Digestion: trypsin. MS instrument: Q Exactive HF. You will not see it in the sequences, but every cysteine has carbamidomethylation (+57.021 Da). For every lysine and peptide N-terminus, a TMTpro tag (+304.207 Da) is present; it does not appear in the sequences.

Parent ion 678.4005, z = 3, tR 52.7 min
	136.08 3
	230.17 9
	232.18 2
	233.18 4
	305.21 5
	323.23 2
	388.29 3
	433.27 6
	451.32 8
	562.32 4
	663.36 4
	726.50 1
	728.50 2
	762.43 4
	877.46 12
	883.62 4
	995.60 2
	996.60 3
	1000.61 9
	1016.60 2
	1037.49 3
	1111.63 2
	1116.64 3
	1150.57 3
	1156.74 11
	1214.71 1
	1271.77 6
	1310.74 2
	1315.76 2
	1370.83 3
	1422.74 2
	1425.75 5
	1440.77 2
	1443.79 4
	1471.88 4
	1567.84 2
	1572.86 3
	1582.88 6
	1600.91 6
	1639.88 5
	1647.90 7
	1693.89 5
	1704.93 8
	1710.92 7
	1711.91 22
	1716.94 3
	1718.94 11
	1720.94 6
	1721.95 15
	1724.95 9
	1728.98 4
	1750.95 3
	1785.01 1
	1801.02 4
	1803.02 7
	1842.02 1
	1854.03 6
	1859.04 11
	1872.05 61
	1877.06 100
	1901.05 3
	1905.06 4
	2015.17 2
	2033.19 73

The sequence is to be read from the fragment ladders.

At charge 3+, a precursor m/z of 678.4005 gives a neutral mass of 2032.180 Da.

We read the y series from the C-terminus, starting from water plus a proton (19.018):
y1 451.32: +432.30 = K(+304.21)
y2 883.62: +432.30 = K(+304.21)
y4 1156.74: +273.12 = possibly C(+57.02) + L/I, or S + W
y5 1271.77: +115.03 = D
y6 1370.83: +99.06 = V
y7 1471.88: +101.05 = T
y8 1600.91: +129.03 = E
From the last y ion to the whole peptide (MH+): 432.28 = Q with the terminal +304.21

For the b series, read from the N-terminus and start from a proton (1.007):
b1 433.27: +432.26 = Q with the terminal +304.21
b2 562.32: +129.05 = E
b3 663.36: +101.04 = T
b4 762.43: +99.07 = V
b5 877.46: +115.03 = D
b6 1037.49: +160.03 = C(+57.02)
b7 1150.57: +113.08 = L/I
b8 1582.88: +432.31 = K(+304.21)
Delta (MH+ - H2O - last b): 432.30 = K(+304.21)

The peptide QETVDCLKK is the match, with a theoretical mass of 2032.181 Da. The masses do not tell L from I, so that choice is not read from the ladders.

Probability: 99%
Identified fragments: 305.21 is intact tag, 433.27 is b1, 451.32 is y1, 562.32 is b2, 663.36 is b3, 762.43 is b4, 877.46 is b5, 883.62 is y2, 1037.49 is b6, 1150.57 is b7, 1156.74 is y4, 1271.77 is y5, 1370.83 is y6, 1471.88 is y7, 1582.88 is b8, 1600.91 is y8, 2033.19 is precursor